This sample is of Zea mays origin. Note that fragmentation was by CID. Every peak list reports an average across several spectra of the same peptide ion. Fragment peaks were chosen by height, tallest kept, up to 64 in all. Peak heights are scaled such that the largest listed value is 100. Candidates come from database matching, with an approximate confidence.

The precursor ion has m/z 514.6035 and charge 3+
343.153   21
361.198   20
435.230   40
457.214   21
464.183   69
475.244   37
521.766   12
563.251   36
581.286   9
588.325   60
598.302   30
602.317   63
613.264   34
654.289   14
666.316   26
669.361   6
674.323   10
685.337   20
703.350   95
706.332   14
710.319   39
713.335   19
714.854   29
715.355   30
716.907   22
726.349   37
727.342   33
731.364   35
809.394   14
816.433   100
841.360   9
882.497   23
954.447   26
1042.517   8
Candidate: LPHSYQLDINVDK
How sure: 0.99
Modified residues: none; Chemical formula: C69H108N18O22; Matched intensity: 61%; Backbone bonds with an ion: 9 of 12; Order taken from the database: H3-S4, V11-K13
Marked peaks: 343.153 [internal DIN], 361.198 [y3], 435.230 [b4], 475.244 [y4], 588.325 [y5], 598.302 [b5], 613.264 [internal PHSYQ], 666.316 [y11(2+)], 685.337 [y6-H2O], 703.350 [y6], 706.332 [y12-NH3(2+)], 714.854 [y12(2+)], 715.355 [y12(2+) iso1], 726.349 [b6], 727.342 [b6 iso1], 816.433 [y7], 954.447 [b8]